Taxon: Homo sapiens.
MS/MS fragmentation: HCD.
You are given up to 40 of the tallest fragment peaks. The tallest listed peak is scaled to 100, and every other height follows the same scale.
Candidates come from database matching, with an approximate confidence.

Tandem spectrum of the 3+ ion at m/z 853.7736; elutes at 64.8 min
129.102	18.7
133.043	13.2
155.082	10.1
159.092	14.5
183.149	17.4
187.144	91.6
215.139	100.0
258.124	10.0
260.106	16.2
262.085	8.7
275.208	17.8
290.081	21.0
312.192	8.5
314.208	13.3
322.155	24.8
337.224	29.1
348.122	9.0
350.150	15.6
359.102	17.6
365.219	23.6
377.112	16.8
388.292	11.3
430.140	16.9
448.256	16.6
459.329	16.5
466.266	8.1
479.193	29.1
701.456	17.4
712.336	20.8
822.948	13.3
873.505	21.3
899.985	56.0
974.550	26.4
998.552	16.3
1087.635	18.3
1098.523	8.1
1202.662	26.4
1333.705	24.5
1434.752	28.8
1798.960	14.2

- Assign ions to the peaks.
  215.139  b2
187.144  a2
899.985  y17++
1434.752  y13
974.550  y9
1202.662  y11
1333.705  y12
365.219  int PGPI
873.505  y8
290.081  int C[Carbamidomethyl]E
129.102  y1-H2O
1087.635  y10
275.208  y2
359.102  int C[Carbamidomethyl]ES-H2O
701.456  y6
377.112  int C[Carbamidomethyl]ES
459.329  y4
260.106  int VC[Carbamidomethyl]
1798.960  y17
822.948  y15++
314.208  b3
133.043  Imm-C(cam)
388.292  y3
155.082  int PG
348.122  int TMD
262.085  int C[Carbamidomethyl]E-CO
312.192  int PIT
466.266  int PGPIT

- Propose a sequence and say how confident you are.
  TLVC[Carbamidomethyl]ESAPGPITMDLTGDLEALKK
Certainty: 0.99

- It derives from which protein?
  Rho GDP-dissociation inhibitor 2 (ARHGDIB, P52566), residues 73 to 96.

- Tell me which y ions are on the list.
  y2, y3, y4, y6, y8, y9, y10, y11, y12, y13, y15 and y17.

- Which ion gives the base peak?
  What appears at m/z 215.139 is b2, namely the first 2 residues (TL), charge 1+.

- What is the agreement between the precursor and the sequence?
  Computed m/z 853.7730, giving +0.7 ppm error.